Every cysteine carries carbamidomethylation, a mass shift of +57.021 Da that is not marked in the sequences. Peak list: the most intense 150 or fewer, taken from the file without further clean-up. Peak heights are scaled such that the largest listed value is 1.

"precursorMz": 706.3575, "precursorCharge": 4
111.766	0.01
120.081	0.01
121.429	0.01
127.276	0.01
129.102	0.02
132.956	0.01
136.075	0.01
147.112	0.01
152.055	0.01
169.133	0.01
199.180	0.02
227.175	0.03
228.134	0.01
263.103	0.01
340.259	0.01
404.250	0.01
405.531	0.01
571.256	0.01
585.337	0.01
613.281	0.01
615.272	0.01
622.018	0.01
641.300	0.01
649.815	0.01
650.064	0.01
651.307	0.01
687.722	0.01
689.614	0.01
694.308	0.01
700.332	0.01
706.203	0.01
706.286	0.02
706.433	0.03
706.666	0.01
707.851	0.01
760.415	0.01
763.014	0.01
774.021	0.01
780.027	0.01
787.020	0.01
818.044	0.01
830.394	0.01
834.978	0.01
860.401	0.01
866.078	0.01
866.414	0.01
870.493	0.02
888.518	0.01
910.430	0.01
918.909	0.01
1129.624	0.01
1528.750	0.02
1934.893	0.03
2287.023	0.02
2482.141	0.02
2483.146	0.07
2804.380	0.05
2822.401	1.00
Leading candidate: LILPVGPAGGNQMLEQYDKLQDGSIK and a calcium ion in place of two protons (+37.947 Da), position not fixed by the fragments - about even, 40%
Precursor neutral mass: 2821.401 Da
Fragment ions: y1-18 (129.102) | immonium Y (136.075) | y1 (147.112) | a2 (199.180) | b2 (227.175) | b3 (340.259) | y4 (404.250) | y24^4 (649.815) | y24^4 isotope (650.064) | y7 (760.415) | y21^3 (763.014) | y24^3 (866.078) | y24^3 isotope (866.414) | y8-18 (870.493) | y8 (888.518) | b15 (1528.750) | b18 (1934.893) | y21 (2287.023) | y23 (2483.146) | precursor (2822.401)

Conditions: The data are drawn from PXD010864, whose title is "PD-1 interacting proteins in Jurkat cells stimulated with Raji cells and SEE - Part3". The analysed material came from Homo sapiens. Sample details: strain: Jurkat T cells with Raji B cells; material: cell lysate; extract: Strep-Tactin affinity purification of PD-1 complexes. Proteins were subjected to digestion with trypsin. Which instrument? Orbitrap Fusion Lumos. Fragment m/z values are singly charged equivalents where a charge could be assigned, and as recorded otherwise.